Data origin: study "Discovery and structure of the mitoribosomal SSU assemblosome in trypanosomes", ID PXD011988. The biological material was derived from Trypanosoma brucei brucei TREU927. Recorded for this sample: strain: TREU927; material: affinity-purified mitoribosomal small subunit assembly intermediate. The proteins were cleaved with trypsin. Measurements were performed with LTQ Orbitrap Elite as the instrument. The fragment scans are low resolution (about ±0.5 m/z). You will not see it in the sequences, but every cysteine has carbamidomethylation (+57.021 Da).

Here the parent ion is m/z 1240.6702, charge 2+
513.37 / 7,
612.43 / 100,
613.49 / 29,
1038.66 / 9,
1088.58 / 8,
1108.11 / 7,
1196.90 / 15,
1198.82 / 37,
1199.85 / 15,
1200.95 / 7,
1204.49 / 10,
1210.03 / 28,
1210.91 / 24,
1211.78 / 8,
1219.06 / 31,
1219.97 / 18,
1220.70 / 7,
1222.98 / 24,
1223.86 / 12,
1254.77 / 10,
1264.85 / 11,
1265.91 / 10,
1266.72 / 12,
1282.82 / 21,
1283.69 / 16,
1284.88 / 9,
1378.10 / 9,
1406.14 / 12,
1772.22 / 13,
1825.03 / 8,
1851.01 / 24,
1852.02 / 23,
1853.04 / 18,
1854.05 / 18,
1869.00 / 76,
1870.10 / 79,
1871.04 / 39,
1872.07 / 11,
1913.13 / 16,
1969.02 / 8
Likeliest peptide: RPTLTPPVAGYEPGFGLDVPQLR
ID confidence: about even
Neutral mass: 2479.326 Da
Peak assignments:
513.37 / 7 (y4),
612.43 / 100 (y5),
613.49 / 29 (y5 iso1),
1038.66 / 9 (unknown),
1088.58 / 8 (unknown),
1108.11 / 7 (unknown),
1196.90 / 15 (unknown),
1198.82 / 37 (y11),
1199.85 / 15 (y11 iso1),
1200.95 / 7 (unknown),
1204.49 / 10 (unknown),
1210.03 / 28 (unknown),
1210.91 / 24 (unknown),
1211.78 / 8 (unknown),
1219.06 / 31 (unknown),
1219.97 / 18 (unknown),
1220.70 / 7 (unknown),
1222.98 / 24 (unknown),
1223.86 / 12 (unknown),
1254.77 / 10 (a12),
1264.85 / 11 (b12-H2O),
1265.91 / 10 (b12-H2O iso1),
1266.72 / 12 (unknown),
1282.82 / 21 (b12),
1283.69 / 16 (b12 iso1),
1284.88 / 9 (unknown),
1378.10 / 9 (unknown),
1406.14 / 12 (unknown),
1772.22 / 13 (unknown),
1825.03 / 8 (unknown),
1851.01 / 24 (b18-H2O),
1852.02 / 23 (unknown),
1853.04 / 18 (unknown),
1854.05 / 18 (unknown),
1869.00 / 76 (b18),
1870.10 / 79 (b18 iso1),
1871.04 / 39 (unknown),
1872.07 / 11 (unknown),
1913.13 / 16 (unknown),
1969.02 / 8 (unknown)